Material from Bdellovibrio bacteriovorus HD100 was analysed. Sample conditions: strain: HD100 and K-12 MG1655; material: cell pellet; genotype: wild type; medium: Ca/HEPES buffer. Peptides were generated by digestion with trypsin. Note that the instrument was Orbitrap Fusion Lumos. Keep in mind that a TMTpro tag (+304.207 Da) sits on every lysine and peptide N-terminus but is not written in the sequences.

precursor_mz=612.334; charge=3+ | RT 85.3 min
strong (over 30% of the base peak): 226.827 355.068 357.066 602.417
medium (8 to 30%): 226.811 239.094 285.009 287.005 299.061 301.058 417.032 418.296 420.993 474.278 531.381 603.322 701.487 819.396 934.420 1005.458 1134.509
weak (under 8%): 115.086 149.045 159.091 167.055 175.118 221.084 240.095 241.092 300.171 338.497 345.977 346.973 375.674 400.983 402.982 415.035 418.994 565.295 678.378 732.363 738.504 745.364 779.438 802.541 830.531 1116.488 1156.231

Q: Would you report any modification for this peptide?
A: No, none.

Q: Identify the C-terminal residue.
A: Arginine, written R.

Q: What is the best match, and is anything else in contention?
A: LLAVEADSEEWIR
Reliability: 99%

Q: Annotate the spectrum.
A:
159.091,Imm-W
175.118,y1+
418.296,b1+
474.278,y3+
531.381,b2+
602.417,b3+
603.322,y4+
701.487,b4+
732.363,y5+
819.396,y6+
830.531,b5+
934.420,y7+
1005.458,y8+
1116.488,y9-H2O+
1134.509,y9+

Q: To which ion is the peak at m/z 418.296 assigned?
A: m/z 418.296 is assigned as b1+, that is, the first residue (L), charge 1+.

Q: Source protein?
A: AMP-ligase (Bd3151, Q6MIK4), residues 31 to 43.

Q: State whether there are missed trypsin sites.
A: No, none.

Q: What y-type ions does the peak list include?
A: y1, y3, y4, y5, y6, y7, y8 and y9.